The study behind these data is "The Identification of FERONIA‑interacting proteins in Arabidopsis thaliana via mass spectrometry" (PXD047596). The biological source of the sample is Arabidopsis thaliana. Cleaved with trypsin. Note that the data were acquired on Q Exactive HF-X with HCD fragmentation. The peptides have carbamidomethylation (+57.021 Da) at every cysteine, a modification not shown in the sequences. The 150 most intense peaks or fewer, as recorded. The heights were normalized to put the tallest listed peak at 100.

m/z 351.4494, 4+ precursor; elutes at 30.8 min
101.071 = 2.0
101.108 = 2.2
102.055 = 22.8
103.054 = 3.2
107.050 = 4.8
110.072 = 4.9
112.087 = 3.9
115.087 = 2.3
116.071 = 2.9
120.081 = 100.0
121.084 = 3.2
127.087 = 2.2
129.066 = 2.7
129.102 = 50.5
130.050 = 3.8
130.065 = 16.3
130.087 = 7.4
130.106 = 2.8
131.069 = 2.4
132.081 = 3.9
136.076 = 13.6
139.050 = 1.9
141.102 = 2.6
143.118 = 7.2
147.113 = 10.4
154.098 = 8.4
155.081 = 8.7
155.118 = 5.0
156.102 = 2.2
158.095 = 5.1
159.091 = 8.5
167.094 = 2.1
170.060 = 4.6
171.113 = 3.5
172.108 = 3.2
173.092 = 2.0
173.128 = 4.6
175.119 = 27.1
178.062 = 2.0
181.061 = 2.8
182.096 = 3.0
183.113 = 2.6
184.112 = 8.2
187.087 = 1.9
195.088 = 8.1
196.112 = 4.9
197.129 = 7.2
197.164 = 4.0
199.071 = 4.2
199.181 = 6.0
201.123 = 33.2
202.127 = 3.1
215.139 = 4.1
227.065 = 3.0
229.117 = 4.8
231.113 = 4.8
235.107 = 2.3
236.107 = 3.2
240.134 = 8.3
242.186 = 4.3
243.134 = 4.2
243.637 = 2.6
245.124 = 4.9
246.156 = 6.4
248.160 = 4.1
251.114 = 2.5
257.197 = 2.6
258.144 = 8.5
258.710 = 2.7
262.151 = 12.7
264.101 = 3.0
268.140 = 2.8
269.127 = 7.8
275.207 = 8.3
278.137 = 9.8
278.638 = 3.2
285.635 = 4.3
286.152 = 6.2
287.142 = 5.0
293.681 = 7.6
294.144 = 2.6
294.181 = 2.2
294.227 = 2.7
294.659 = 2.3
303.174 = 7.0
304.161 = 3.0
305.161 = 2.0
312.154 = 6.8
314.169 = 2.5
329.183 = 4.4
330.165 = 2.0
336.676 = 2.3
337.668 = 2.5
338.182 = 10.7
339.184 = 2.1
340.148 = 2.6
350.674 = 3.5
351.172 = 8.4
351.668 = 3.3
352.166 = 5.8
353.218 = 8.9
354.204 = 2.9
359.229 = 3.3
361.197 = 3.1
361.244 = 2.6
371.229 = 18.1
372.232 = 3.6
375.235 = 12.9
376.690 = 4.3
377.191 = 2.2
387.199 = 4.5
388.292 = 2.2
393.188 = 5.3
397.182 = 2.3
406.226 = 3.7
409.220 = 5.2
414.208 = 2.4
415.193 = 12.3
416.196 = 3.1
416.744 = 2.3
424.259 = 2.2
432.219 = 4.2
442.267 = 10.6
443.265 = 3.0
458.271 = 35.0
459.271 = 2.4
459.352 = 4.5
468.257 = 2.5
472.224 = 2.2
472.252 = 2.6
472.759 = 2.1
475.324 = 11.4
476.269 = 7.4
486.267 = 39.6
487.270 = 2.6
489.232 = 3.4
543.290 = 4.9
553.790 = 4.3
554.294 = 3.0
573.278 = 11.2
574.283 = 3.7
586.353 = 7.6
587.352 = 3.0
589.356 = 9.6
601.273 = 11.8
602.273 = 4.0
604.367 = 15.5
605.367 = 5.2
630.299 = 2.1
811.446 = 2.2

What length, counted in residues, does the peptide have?
Residue count: 12.

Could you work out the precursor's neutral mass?
That works out to 1401.768 Da: (m/z − 1.00728) × 4.

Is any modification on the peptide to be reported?
The answer is no.

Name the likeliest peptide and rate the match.
KELAEDIESLKK
Estimated probability: 0.99

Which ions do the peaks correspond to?
129.102  y1-H2O
102.055  imm E
371.229  b3
604.367  y5
475.324  y4
442.267  b4
147.113  y1
353.218  b3-H2O
258.144  b2
240.134  b2-H2O
275.207  y2
293.681  y5-H2O++
586.353  y5-H2O
130.087  y1-NH3
605.367  y5 13C
372.232  b3 13C
359.229  y6++
587.352  y5-H2O 13C
354.204  b3-NH3
257.197  y2-H2O
416.744  y7++
101.108  a1
388.292  y3
294.181  y5-H2O++ 13C
424.259  b4-H2O

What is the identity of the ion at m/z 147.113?
Peak at m/z 147.113, assigned y1: the last residue (K), charge 1+.

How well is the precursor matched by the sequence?
theoretical_mz=351.4502; error=-2.1 ppm.

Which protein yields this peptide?
Protein CURVATURE THYLAKOID 1A, chloroplastic (CURT1A, O04616), residues 147 to 158 (other genes whose proteins hold it: 1).